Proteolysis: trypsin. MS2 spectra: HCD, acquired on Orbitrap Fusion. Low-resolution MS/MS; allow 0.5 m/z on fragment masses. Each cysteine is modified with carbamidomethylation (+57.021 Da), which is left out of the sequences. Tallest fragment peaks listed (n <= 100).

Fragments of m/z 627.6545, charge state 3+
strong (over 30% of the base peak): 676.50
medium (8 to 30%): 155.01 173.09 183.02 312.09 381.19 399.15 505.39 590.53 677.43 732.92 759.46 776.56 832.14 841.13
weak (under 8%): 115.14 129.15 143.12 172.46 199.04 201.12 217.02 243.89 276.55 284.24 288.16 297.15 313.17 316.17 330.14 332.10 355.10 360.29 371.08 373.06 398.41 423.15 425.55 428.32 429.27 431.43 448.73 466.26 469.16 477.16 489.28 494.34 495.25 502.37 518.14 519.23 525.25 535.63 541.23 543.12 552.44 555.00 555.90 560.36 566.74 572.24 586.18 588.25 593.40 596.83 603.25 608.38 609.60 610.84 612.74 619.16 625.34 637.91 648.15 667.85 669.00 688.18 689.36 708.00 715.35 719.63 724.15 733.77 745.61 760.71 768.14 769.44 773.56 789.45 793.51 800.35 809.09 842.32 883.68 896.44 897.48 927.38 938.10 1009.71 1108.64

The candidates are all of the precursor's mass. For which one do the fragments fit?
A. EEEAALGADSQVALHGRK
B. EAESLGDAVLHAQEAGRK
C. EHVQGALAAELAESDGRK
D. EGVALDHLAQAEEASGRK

EAESLGDAVLHAQEAGRK, candidate B. Per candidate, the matched b and y ions number 5 for A, 22 for B, 8 for C and 4 for D.

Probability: 99%
Peak labels: 676.50: y13^2 | 776.56: y15^2 | 590.53: y11^2 | 732.92: y14^2 | 841.13: y16^2 | 399.15: b4-H2O | 505.39: y9^2 | 183.02: b2-H2O | 312.09: b3-H2O | 173.09: a2 | 832.14: y16-H2O^2 | 759.46: y7 | 896.44: y8 | 648.15: y12^2 | 773.56: b8 | 201.12: b2 | 1009.71: y9 | 897.48: y8+i | 431.43: y4 | 330.14: b3 | 360.29: y3 | 560.36: y5